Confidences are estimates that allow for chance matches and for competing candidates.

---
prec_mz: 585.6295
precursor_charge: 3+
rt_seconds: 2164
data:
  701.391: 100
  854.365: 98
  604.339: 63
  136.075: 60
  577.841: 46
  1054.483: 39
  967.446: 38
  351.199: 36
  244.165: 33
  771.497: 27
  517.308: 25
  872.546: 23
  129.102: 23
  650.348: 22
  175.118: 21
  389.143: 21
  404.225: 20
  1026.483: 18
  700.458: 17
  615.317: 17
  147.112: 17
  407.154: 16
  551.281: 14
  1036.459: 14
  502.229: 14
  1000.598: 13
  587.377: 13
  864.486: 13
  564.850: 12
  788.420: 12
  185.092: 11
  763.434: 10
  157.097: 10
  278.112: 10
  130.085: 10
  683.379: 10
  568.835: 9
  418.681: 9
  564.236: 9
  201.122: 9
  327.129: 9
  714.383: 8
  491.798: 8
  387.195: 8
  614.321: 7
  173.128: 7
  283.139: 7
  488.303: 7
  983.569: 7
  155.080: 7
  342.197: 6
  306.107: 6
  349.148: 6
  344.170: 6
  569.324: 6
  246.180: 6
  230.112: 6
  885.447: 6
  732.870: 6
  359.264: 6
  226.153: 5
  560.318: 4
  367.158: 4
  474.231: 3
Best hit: (fo)-VYYREDLSPSITQR (prob. 80%)
Fragment annotation:
- Y immonium, 136.075
- SP-CO internal, 157.097
- LS-CO internal, 173.128
- y1, 175.118
- SP internal, 185.092
- LS internal, 201.122
- TQ internal, 230.112
- y6-H2O^2+, 342.197
- y6^2+, 351.199
- y3-NH3, 387.195
- y3, 404.225
- b6-H2O^2+, 418.681
- y4, 517.308
- YRED internal, 564.236
- y5, 604.339
- y6-H2O, 683.379
- y6, 701.391
- y12^2+, 732.870
- y7, 788.420
- b6, 854.365
- b7, 967.446
- a8, 1026.483
- b8-H2O, 1036.459
- b8, 1054.483

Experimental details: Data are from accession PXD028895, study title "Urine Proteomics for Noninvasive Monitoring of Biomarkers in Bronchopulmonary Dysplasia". Sampled organism(s): Homo sapiens. The sample: material: urine; time: within 72 hours of birth; extract: MStern Blotting tryptic digest. Protein digestion was performed with trypsin. Spectra from Q Exactive, fragmentation method HCD.